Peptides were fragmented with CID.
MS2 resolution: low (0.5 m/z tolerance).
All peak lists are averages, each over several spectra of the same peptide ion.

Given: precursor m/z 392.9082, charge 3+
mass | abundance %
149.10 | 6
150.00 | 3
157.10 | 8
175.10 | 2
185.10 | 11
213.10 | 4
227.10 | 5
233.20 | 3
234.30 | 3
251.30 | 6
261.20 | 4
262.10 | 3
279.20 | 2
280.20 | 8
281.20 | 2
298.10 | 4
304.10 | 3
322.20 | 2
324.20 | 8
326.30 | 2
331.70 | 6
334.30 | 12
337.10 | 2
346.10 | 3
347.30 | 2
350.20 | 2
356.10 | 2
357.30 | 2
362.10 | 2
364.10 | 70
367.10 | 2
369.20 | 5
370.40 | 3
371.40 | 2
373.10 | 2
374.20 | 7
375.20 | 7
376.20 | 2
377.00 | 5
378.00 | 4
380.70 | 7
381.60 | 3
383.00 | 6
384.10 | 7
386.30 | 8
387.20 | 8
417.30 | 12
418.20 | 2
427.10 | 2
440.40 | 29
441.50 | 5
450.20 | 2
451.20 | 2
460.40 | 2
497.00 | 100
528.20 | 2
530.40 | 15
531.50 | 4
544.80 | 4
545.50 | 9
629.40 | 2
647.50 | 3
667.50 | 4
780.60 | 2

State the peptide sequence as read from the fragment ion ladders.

For the precursor at m/z 392.9082 in charge state 3+, the neutral mass is 1175.703 Da.

y ions in order from the C-terminus, measured from water plus a proton (19.018):
y2 304.10: +285.08 = a gap that could be E + R, or V + W
y3 417.30: +113.20 = L/I
y4 530.40: +113.10 = L/I
y5 667.50: +137.10 = H
y6 780.60: +113.10 = L/I
Whole peptide (MH+) minus the last y ion: 396.11 = a gap that this step does not resolve

We read the b series from the N-terminus, starting from a proton (1.007):
b2 185.10: +184.09 = a gap that could be A + L/I, or P + S
b3 298.10: +113.00 = L/I
b(n) 647.50: +349.40 = a gap that could be W + Y

Joining the ladders at b 298.10 and y 780.60: 99.02 = V

Sequence with mass gaps: <gap 184.09>LVLHLL<gap 285.08>. L is written for L/I.

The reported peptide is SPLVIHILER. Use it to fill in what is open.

184.09: SP, 184.085 by calculation
285.08: ER, 285.144 by calculation
The whole peptide comes to 1175.703 Da, against 1175.703 measured.

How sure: 0.99
Peak labels:
  185.10 b2+
  280.20 b3-H2O+
  298.10 b3+
  304.10 y2+
  334.30 y5++
  364.10 y9+++
  387.20 prec-H2O+++
  417.30 y3+
  418.20 y3+ isotope
  440.40 y7++
  497.00 y8++
  530.40 y4+
  531.50 y4+ isotope
  545.50 y9++
  647.50 b6+
  667.50 y5+
  780.60 y6+